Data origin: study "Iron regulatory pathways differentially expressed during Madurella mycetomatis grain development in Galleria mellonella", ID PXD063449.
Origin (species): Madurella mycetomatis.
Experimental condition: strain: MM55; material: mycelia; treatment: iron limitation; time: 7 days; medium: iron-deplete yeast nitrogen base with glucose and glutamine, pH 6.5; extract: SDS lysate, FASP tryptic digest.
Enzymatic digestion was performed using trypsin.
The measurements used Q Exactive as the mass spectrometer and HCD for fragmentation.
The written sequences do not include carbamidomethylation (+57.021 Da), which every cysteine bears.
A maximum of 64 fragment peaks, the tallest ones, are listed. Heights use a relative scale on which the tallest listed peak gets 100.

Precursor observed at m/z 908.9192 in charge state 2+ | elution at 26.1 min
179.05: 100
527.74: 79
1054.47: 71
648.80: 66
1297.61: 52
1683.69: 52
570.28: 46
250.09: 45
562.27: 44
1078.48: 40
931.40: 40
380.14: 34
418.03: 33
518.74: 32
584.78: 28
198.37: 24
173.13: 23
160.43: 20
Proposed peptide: TSVHHYGGTNIELGTAC
Assignment confidence: 0.90
Mass error: +1.6 ppm
Matched intensity: 49%
Neutral mass: 1815.824 Da
Peptide ends: one end was not made by the enzyme
Order taken from the database: T1-H5, Y6-N10, I11-E12, L13-T15
Interpreted peaks:
mz,ion
179.05,y1
527.74,b10^2
1054.47,b10
648.80,b12^2
250.09,y2
562.27,b5